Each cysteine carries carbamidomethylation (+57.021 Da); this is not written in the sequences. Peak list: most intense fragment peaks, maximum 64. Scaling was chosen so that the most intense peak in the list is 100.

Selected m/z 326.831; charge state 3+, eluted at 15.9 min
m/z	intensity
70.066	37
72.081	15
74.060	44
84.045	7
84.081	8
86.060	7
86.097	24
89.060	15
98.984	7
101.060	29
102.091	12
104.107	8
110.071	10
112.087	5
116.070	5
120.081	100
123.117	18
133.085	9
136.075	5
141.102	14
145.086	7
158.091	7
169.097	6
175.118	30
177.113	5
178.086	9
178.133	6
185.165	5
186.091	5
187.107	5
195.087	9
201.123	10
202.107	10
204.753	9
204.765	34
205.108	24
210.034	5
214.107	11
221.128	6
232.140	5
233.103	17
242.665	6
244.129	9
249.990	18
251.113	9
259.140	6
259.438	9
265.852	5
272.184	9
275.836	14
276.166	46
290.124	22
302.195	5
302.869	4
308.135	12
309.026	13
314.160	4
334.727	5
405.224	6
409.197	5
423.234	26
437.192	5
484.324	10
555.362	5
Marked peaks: 74.060 immonium T, 86.060 a1, 110.071 immonium H, 112.087 immonium R-NH3, 120.081 immonium F, 158.091 y1-NH3, 175.118 y1, 233.103 b2-H2O, 251.113 b2, 259.140 y2-NH3, 276.166 y2, 290.124 b3-H2O, 308.135 b3, 405.224 y3-H2O, 423.234 y3, 437.192 b4-H2O
Likeliest peptide: [Acetyl]-AHGFTFTR
Certainty: fairly high, 90%
Close rivals: none in contention
Chemical formula: C45H63N13O12
Cleavages seen: 5 of 7
Protein match: Pyruvate dehydrogenase E1 component subunit alpha, somatic form, mitochondrial (Pdha1, P35486)
Residues: 120-127
Neutral mass: 977.471 Da

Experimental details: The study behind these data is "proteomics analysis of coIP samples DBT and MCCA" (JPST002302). The sample under study is from Mus musculus. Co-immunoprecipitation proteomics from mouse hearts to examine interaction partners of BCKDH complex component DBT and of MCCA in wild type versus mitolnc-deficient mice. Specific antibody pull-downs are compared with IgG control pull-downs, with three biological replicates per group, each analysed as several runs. Digestion protease: trypsin. MS instrument: Q Exactive | fragmentation: HCD.